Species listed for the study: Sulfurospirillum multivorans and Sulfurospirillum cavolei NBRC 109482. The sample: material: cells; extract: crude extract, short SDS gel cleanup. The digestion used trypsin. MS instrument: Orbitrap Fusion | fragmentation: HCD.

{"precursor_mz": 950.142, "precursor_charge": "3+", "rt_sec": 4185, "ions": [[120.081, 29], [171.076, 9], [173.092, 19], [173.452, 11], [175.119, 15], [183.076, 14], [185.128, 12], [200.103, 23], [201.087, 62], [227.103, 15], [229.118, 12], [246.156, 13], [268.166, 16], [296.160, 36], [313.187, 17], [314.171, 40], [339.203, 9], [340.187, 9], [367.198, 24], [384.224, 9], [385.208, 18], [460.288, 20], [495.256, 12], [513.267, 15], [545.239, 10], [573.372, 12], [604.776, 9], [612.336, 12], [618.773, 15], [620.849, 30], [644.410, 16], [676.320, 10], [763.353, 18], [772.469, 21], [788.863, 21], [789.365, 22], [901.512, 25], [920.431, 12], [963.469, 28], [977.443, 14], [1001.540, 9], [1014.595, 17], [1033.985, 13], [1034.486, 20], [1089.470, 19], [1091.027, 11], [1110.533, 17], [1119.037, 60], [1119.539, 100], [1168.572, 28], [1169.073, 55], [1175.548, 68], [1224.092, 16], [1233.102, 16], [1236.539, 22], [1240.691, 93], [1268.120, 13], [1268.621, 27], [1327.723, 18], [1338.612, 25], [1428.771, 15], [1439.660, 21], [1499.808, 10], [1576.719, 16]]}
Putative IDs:
1) EALAQVGLIDYVHTYPDSLSGGMQQR (prob. 99%)
Chemical formula: C124H194N34O41S | Share of listed intensity explained: 65% | Protein match: L-proline glycine betaine ABC transport system ATP-binding protein ProV (proV, A0AA86AJD5) | Position in protein: 148-173 | Observed mass: 2847.404 Da
Peak assignments: 173.09 -> a(2)+ | 175.12 -> y(1)+ | 183.08 -> b(2)-H2O+ | 185.13 -> internal AL | 200.10 -> internal AQ | 201.09 -> b(2)+ | 229.12 -> internal ID | 296.16 -> b(3)-H2O+ | 313.19 -> internal LAQ | 314.17 -> b(3)+ | 367.20 -> b(4)-H2O+ | 384.22 -> internal ALAQ | 385.21 -> b(4)+ | 495.26 -> b(5)-H2O+ | 513.27 -> b(5)+ | 612.34 -> b(6)+ | 676.32 -> y(6)+ | 763.35 -> y(7)+ | 788.86 -> y(14)++ | 789.37 -> y(14)++ isotope | 963.47 -> y(9)+ | 977.44 -> y(17)++ | 1033.99 -> y(18)++ | 1034.49 -> y(18)++ isotope | 1110.53 -> y(20)-NH3++ | 1119.04 -> y(20)++ | 1119.54 -> y(20)++ isotope | 1168.57 -> y(21)++ | 1169.07 -> y(21)++ isotope | 1175.55 -> y(11)+ | 1224.09 -> y(22)-NH3++ | 1268.12 -> y(23)++ | 1268.62 -> y(23)++ isotope | 1338.61 -> y(12)+ | 1439.66 -> y(13)+ | 1576.72 -> y(14)+